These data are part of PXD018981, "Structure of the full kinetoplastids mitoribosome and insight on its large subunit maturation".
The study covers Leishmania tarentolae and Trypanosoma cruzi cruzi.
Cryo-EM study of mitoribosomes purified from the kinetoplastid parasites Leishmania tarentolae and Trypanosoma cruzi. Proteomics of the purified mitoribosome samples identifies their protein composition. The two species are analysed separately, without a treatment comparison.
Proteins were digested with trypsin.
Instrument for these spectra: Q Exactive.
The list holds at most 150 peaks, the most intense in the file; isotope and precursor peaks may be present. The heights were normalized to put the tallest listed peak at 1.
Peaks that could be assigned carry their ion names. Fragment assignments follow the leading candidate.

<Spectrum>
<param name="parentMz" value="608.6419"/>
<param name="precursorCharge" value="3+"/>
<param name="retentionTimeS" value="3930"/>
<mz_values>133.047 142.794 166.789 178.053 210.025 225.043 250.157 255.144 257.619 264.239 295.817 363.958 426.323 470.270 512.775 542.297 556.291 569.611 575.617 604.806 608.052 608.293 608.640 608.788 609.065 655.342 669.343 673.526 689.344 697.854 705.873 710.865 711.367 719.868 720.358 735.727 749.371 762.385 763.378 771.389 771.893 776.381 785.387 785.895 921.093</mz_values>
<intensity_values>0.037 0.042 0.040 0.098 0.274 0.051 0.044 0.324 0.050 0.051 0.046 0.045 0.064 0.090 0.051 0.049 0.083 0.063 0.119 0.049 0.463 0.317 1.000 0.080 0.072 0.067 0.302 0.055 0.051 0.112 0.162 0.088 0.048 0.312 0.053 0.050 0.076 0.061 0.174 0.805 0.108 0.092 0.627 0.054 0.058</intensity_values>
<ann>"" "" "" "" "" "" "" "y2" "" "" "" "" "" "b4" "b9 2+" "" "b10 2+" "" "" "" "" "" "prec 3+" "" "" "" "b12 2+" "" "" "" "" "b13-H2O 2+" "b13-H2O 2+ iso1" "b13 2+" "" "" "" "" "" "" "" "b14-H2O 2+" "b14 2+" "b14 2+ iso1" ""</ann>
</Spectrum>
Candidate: RIAEAPRTESPETMHV
Confidence: 90%
Other contenders: none in contention
Modified residues: none; Molecular formula: C76H126N24O26S; Theoretical neutral mass: 1822.8996 Da; Precursor error: +2.3 ppm